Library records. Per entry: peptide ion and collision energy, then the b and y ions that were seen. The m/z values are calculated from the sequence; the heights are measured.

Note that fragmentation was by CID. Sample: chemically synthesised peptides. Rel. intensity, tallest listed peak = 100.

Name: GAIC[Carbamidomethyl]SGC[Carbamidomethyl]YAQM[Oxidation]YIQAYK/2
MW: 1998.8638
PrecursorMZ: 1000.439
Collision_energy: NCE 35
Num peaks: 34
310.176 17 y2
381.213 43 y3
402.181 8 b4
489.213 7 b5
509.272 70 y4
546.234 8 b6
566.279 1 y9^2+
622.356 37 y5
647.810 3 y10^2+
706.265 13 b7
727.826 3 y11^2+
756.336 6 y12^2+
785.419 60 y6
799.853 7 y13^2+
869.328 38 b8
879.868 73 y14^2+
932.455 64 y7
936.410 81 y15^2+
940.365 44 b9
971.928 14 y16^2+
1060.513 76 y8
1068.424 30 b10
1131.550 100 y9
1215.459 31 b11
1294.614 67 y10
1378.522 34 b12
1454.644 25 y11
1491.607 85 b13
1511.666 55 y12
1598.698 47 y13
1619.665 55 b14
1690.702 40 b15
1758.728 7 y14
1853.766 30 b16

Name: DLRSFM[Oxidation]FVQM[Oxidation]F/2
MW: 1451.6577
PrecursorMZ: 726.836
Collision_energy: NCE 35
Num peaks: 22
229.118 2 b2
313.122 18 y2
385.219 8 b3
441.180 31 y3
457.215 1 b7^2+
472.251 4 b4
506.750 3 b8^2+
540.249 14 y4
570.779 12 b9^2+
612.781 15 y9^2+
619.320 12 b5
644.297 65 b10^2+
669.323 14 y10^2+
687.317 22 y5
766.355 25 b6
834.352 9 y6
913.424 18 b7
981.421 4 y7
1012.492 100 b8
1068.453 8 y8
1140.551 42 b9
1224.554 3 y9

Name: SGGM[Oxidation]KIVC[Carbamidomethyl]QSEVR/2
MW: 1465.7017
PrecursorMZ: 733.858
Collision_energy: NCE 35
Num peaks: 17
274.187 19 y2
349.118 15 b4
477.213 11 b5
490.262 11 y4
559.803 7 y9^2+
590.297 26 b6
618.321 11 y5
633.321 7 y10^2+
661.831 11 y11^2+
689.365 19 b7
690.342 11 y12^2+
778.351 56 y6
877.420 100 y7
990.504 56 y8
1118.599 11 y9
1193.529 11 b11
1292.597 4 b12

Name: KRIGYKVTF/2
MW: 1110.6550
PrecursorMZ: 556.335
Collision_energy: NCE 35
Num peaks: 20
166.086 6 y1
267.134 32 y2
285.203 10 b2
329.184 3 y5^2+
366.202 3 y3
373.737 6 b6^2+
398.287 2 b3
414.237 54 y7^2+
423.271 38 b7^2+
455.309 8 b4
473.795 100 b8^2+
492.287 21 y8^2+
494.297 5 y4
618.372 10 b5
657.361 10 y5
746.467 32 b6
827.466 14 y7
845.536 52 b7
946.583 6 b8
983.567 2 y8